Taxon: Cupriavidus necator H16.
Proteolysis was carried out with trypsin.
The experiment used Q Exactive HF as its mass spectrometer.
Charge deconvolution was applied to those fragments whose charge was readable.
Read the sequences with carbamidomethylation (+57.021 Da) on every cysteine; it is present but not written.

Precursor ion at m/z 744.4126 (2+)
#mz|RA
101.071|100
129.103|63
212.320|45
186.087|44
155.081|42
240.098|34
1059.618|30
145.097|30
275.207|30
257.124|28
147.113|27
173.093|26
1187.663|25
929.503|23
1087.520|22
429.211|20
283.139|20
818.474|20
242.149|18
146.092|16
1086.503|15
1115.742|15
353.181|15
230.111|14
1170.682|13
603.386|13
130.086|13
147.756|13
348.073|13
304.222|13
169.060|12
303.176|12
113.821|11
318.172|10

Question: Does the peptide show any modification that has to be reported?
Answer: No, nothing to report.

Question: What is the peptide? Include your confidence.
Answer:
- ATQQLQNTSQLKK, probability 99%

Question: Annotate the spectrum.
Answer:
- imm. Q, 101.071
- y1-H2O, 129.103
- y1-NH3, 130.086
- a2, 145.097
- y1, 147.113
- b2-H2O, 155.081
- b2, 173.093
- y2, 275.207
- b3-H2O, 283.139
- b4, 429.211
- y5, 603.386
- y7, 818.474
- y8-NH3, 929.503
- y9, 1059.618
- y10, 1187.663